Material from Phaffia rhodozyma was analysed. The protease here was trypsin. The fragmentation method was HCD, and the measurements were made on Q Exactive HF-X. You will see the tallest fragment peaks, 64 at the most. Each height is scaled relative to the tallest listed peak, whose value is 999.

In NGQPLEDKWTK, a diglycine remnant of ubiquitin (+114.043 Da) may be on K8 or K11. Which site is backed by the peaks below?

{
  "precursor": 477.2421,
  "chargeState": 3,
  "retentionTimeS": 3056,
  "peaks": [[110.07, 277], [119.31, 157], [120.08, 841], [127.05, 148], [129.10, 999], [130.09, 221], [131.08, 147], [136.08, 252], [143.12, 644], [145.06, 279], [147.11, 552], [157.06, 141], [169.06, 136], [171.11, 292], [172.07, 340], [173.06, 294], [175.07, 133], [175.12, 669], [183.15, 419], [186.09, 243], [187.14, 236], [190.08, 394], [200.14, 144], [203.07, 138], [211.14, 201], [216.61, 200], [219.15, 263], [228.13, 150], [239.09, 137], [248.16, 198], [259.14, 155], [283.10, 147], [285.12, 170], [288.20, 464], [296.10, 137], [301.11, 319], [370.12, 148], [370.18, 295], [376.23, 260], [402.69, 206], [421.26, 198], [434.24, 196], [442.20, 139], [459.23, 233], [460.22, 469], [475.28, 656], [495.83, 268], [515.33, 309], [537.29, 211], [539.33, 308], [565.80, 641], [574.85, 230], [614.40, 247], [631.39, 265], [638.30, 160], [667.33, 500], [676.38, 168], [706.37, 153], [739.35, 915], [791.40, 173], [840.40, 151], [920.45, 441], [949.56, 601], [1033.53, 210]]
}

The signal assigned to y1 at 147.11, y2 at 248.16 and y3 at 434.24 is compatible with K8 and not with K11. K8 is the modified position, so the peptide reads NGQPLEDK[GG]WTK.

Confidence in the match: very high
Fragment ions: 129.10 y1-H2O; 130.09 y1-NH3; 147.11 y1; 172.07 b2; 248.16 y2; 283.10 b3-NH3; 434.24 y3; 565.80 y8²⁺; 676.38 y4; 791.40 y5; 920.45 y6; 1033.53 y7